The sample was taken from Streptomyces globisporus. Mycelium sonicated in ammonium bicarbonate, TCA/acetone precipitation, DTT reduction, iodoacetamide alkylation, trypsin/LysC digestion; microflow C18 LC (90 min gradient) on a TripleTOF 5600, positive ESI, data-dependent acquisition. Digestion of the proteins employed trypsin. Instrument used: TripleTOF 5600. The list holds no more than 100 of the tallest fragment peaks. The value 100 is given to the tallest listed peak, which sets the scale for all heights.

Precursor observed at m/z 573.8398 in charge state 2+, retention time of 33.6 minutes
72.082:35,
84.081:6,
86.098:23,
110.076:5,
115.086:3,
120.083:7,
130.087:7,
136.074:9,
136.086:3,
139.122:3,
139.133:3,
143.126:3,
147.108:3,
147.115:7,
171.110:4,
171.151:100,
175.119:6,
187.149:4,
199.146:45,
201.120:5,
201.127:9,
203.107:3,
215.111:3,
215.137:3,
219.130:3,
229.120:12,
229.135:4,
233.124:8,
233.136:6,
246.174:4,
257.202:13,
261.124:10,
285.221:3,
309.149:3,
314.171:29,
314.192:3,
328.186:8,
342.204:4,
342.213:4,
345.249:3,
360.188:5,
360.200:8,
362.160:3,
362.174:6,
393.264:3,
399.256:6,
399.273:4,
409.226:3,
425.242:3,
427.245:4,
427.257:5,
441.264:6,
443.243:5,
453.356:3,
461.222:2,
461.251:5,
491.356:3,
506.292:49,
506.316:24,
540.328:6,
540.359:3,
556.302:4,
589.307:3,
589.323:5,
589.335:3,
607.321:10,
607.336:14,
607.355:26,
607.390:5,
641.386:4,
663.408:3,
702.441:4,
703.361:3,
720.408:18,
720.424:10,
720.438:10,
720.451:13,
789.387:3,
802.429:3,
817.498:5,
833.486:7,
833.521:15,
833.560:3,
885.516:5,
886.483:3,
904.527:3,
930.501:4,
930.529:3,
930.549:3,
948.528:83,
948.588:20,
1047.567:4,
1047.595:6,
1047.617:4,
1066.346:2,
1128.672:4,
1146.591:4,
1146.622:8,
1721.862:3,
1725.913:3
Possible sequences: {"VVDLLTPYVK": 0.99}
Theoretical neutral mass: 1145.6696 Da
Explained intensity: 55%
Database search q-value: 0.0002
Species: Streptomyces globisporus
Fragment annotation: Imm-V = 72.082; Imm-K-NH3 = 84.081; Imm-L/I = 86.098; y(1)-NH3 = 130.087; Imm-Y = 136.074; y(1) = 147.115; a(2) = 171.151; b(2) = 199.146; int LT = 215.137; int DL = 229.120; int PY = 261.124; b(3) = 314.171; int VDL = 328.186; int DLL = 342.204; int TPY = 362.174; b(4) = 427.257; y(4) = 506.292; y(5)-H2O = 589.335; y(5) = 607.336; b(6) = 641.386; y(6) = 720.424; y(7) = 833.521; y(8)-H2O = 930.529; y(8) = 948.528; y(9) = 1047.617